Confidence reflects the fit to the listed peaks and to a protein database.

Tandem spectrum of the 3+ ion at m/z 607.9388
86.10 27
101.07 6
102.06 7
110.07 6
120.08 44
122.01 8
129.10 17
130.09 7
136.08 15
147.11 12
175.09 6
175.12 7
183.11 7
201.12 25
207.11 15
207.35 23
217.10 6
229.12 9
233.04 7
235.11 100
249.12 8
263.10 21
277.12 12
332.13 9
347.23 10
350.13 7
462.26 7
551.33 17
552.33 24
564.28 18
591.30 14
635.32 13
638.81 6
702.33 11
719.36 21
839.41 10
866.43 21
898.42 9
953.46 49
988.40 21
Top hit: C[+45.9877]TTPPPPPSPTYQC[+45.9877]LK
Confidence: uncertain
Not ruled out: none in contention
Precursor neutral mass: 1820.795 Da
Peak annotations:
y1: 147.11
y7: 898.42
y11^2: 638.81
y1-H2O: 129.10
y1-NH3: 130.09
b2-H2O: 233.04
a1: 122.01
imm L/I: 86.10
imm Q: 101.07
imm Y: 136.08
Looks chimeric with: DFSFQEDSLK [z=2] - b2 263.10, y3 347.23, b3 350.13, y4 462.26, y5 591.30, y6 719.36, y7 866.43, y8 953.46

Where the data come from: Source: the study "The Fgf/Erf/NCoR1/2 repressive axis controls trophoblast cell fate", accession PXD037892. Derived from Mus musculus. Recorded for this sample: strain: TSGFP trophoblast stem cell line; material: trophoblast stem cells; genotype: Tbl1x-3xFlag overexpression; treatment: PD0325901; dose: 3 µM; extract: anti-FLAG co-immunoprecipitation of nuclear extract, on-bead digest; method: Q Exactive HF. Digest: trypsin. Precursor fragmentation: HCD.